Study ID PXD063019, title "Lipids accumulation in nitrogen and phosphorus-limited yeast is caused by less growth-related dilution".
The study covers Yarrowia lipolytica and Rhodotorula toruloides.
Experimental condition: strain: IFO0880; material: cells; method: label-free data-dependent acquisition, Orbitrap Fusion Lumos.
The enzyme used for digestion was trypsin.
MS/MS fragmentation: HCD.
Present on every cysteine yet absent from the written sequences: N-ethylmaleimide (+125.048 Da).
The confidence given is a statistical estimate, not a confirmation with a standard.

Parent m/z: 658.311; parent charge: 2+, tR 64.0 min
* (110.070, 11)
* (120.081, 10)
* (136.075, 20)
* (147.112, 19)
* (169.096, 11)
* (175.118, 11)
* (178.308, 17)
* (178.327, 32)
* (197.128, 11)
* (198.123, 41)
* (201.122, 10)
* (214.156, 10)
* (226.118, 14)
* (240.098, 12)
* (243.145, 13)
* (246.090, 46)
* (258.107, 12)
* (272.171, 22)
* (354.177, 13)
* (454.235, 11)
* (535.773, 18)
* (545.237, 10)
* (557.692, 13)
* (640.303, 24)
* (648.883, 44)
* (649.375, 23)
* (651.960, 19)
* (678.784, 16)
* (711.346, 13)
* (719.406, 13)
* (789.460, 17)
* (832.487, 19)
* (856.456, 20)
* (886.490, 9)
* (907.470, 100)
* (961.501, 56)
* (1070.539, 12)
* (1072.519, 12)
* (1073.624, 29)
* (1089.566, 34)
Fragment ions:
120.08  imm(F)
136.08  imm(Y)
147.11  y1
246.09  b2
454.24  y9(2+)
535.77  y10(2+)
640.30  y6
711.35  y7
907.47  y9
1070.54  y10
Matches:
  MNYPVAMFGGTK, 0.80
  other, 0.20